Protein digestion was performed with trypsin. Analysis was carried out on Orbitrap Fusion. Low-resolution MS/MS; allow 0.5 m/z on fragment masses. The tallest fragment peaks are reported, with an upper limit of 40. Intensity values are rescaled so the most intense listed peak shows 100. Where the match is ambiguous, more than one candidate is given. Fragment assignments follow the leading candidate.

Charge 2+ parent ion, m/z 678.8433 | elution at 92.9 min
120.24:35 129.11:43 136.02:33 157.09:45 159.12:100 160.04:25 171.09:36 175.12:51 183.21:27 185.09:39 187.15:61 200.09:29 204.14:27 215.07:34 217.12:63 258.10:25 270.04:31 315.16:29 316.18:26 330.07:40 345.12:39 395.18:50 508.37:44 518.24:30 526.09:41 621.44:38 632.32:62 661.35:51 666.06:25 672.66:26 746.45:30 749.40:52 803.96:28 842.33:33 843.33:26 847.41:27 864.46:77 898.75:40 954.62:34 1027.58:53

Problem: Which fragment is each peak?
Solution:
- imm Y, 136.02
- y1-H2O, 157.09
- y1, 175.12
- b2-NH3, 200.09
- b2, 217.12
- b3, 330.07
- y3, 395.18
- y4, 508.37
- y5, 621.44
- y6, 749.40
- y7-NH3, 847.41
- y7, 864.46
- y8, 1027.58

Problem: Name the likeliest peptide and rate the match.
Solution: {"TDLYDQLLGYR": "high"}

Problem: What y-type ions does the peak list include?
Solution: y1, y3, y4, y5, y6, y7 and y8.

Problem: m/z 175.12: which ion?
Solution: At m/z 175.12 the ion is y1, which denotes the last residue (R), charge 1+.